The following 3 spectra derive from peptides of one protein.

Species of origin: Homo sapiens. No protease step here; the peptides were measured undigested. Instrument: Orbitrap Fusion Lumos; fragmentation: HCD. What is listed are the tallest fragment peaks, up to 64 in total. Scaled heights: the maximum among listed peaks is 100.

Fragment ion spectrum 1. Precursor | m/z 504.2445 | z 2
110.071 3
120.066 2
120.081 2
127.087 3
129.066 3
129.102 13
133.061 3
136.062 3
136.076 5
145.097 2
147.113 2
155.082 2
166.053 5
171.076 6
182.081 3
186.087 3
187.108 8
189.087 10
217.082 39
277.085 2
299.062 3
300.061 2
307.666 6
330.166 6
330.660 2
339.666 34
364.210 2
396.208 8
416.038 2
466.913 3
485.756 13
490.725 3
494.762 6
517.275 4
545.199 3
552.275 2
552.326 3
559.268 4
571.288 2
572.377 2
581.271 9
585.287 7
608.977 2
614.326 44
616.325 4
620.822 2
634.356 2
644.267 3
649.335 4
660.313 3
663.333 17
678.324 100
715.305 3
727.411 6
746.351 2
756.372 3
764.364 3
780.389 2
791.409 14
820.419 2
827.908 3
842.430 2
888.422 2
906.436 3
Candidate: TDLPSRM[+15.9949]AT
ID confidence: very strong, 98%
Also possible: none
Ion assignments:
110.071 3 unassigned
120.066 2 y1
120.081 2 unassigned
127.087 3 unassigned
129.066 3 unassigned
129.102 13 unassigned
133.061 3 unassigned
136.062 3 unassigned
136.076 5 unassigned
145.097 2 unassigned
147.113 2 unassigned
155.082 2 unassigned
166.053 5 unassigned
171.076 6 unassigned
182.081 3 unassigned
186.087 3 unassigned
187.108 8 unassigned
189.087 10 a2
217.082 39 b2
277.085 2 unassigned
299.062 3 unassigned
300.061 2 unassigned
307.666 6 y6-CH4SO^2
330.166 6 b3
330.660 2 y6-H2O^2
339.666 34 y6^2
364.210 2 y7-CH4SO^2
396.208 8 y7^2
416.038 2 unassigned
466.913 3 unassigned
485.756 13 unassigned
490.725 3 unassigned
494.762 6 unassigned
517.275 4 y5-CH4SO
545.199 3 unassigned
552.275 2 unassigned
552.326 3 unassigned
559.268 4 int. PSRM[+15.9949]A
571.288 2 unassigned
572.377 2 unassigned
581.271 9 y5
585.287 7 unassigned
608.977 2 unassigned
614.326 44 y6-CH4SO
616.325 4 unassigned
620.822 2 unassigned
634.356 2 unassigned
644.267 3 unassigned
649.335 4 unassigned
660.313 3 y6-H2O
663.333 17 unassigned
678.324 100 y6
715.305 3 unassigned
727.411 6 y7-CH4SO
746.351 2 unassigned
756.372 3 unassigned
764.364 3 unassigned
780.389 2 unassigned
791.409 14 y7
820.419 2 unassigned
827.908 3 unassigned
842.430 2 unassigned
888.422 2 b8
906.436 3 y8

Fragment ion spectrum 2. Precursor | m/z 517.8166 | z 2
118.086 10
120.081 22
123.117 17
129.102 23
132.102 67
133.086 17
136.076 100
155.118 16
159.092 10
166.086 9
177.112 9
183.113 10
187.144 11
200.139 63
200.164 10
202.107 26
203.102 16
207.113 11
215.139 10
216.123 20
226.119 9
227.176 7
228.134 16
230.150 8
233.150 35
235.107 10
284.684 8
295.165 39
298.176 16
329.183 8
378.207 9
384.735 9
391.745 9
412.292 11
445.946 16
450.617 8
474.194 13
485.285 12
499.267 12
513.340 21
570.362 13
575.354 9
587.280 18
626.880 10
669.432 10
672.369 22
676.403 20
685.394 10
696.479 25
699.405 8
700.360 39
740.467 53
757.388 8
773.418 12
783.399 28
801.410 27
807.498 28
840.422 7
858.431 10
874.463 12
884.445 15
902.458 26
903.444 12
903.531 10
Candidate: NLTKIVAYL
ID confidence: very strong, 99%
Also possible: none
Ion assignments:
118.086 10 unassigned
120.081 22 unassigned
123.117 17 unassigned
129.102 23 unassigned
132.102 67 y1
133.086 17 unassigned
136.076 100 Imm-Y
155.118 16 unassigned
159.092 10 unassigned
166.086 9 unassigned
177.112 9 unassigned
183.113 10 unassigned
187.144 11 unassigned
200.139 63 a2
200.164 10 unassigned
202.107 26 unassigned
203.102 16 unassigned
207.113 11 unassigned
215.139 10 unassigned
216.123 20 unassigned
226.119 9 unassigned
227.176 7 unassigned
228.134 16 b2
230.150 8 unassigned
233.150 35 unassigned
235.107 10 unassigned
284.684 8 unassigned
295.165 39 y2
298.176 16 unassigned
329.183 8 b3
378.207 9 unassigned
384.735 9 unassigned
391.745 9 unassigned
412.292 11 int. KIVA
445.946 16 unassigned
450.617 8 unassigned
474.194 13 unassigned
485.285 12 unassigned
499.267 12 unassigned
513.340 21 unassigned
570.362 13 b5
575.354 9 unassigned
587.280 18 unassigned
626.880 10 unassigned
669.432 10 b6
672.369 22 unassigned
676.403 20 unassigned
685.394 10 unassigned
696.479 25 unassigned
699.405 8 unassigned
700.360 39 unassigned
740.467 53 b7
757.388 8 unassigned
773.418 12 unassigned
783.399 28 unassigned
801.410 27 unassigned
807.498 28 y7
840.422 7 unassigned
858.431 10 unassigned
874.463 12 unassigned
884.445 15 unassigned
902.458 26 unassigned
903.444 12 unassigned
903.531 10 b8

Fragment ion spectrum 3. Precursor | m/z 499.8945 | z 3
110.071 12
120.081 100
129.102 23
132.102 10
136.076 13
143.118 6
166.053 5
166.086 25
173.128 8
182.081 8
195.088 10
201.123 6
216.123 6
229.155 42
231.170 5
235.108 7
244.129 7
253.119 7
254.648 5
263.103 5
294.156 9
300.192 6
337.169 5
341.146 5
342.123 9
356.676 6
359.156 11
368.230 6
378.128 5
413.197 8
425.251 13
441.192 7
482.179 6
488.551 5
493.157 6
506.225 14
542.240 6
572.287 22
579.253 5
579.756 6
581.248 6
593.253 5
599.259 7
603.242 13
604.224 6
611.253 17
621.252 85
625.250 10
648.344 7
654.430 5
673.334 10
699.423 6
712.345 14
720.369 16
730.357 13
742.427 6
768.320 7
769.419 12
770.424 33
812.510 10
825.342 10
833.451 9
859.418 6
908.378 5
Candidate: KDDFDFGTM[+15.9949]GHVI
ID confidence: very strong, 99%
Also possible: none
Ion assignments:
110.071 12 Imm-H
120.081 100 Imm-F
129.102 23 unassigned
132.102 10 y1
136.076 13 unassigned
143.118 6 unassigned
166.053 5 unassigned
166.086 25 unassigned
173.128 8 unassigned
182.081 8 unassigned
195.088 10 int. GH
201.123 6 unassigned
216.123 6 unassigned
229.155 42 unassigned
231.170 5 y2
235.108 7 int. DF-CO
244.129 7 b2
253.119 7 unassigned
254.648 5 unassigned
263.103 5 int. DF
294.156 9 int. GHV
300.192 6 unassigned
337.169 5 y6^2
341.146 5 b3-H2O
342.123 9 int. M[+15.9949]GH
356.676 6 y7-H2O^2
359.156 11 b3
368.230 6 y3
378.128 5 int. DDF
413.197 8 unassigned
425.251 13 y4
441.192 7 int. M[+15.9949]GHV
482.179 6 unassigned
488.551 5 unassigned
493.157 6 int. DDFD
506.225 14 b4
542.240 6 unassigned
572.287 22 y5
579.253 5 unassigned
579.756 6 unassigned
581.248 6 unassigned
593.253 5 a5
599.259 7 unassigned
603.242 13 b5-H2O
604.224 6 b5-NH3
611.253 17 unassigned
621.252 85 b5
625.250 10 b11-H2O^2
648.344 7 unassigned
654.430 5 unassigned
673.334 10 y6
699.423 6 unassigned
712.345 14 y7-H2O
720.369 16 unassigned
730.357 13 y7
742.427 6 unassigned
768.320 7 b6
769.419 12 unassigned
770.424 33 unassigned
812.510 10 unassigned
825.342 10 b7
833.451 9 unassigned
859.418 6 y8-H2O
908.378 5 b8-H2O

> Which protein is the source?
NAD(P) transhydrogenase, mitochondrial (NNT, Q13423).

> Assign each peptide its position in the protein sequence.
TDLPSRMAT (374-382), KDDFDFGTMGHVI (411-423), NLTKIVAYL (736-744).

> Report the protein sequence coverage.
31 of 1086 residues, which is 3%.